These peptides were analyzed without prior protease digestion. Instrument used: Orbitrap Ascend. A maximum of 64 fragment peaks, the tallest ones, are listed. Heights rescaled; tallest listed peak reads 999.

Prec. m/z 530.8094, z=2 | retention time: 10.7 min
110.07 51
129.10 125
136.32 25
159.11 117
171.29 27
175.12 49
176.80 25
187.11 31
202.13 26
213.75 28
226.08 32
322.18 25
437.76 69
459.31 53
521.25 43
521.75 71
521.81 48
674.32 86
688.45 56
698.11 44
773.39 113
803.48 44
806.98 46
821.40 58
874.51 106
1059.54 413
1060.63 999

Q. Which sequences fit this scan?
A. SVADTKGVKR
Estimated confidence: near certain, 99%
Other candidates: none

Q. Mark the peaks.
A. a2 at 159.11, y1 at 175.12, b2 at 187.11, y8 2+ at 437.76, y4 at 459.31, p-H2O 2+ at 521.81, y6 at 688.45, y7 at 803.48, y8 at 874.51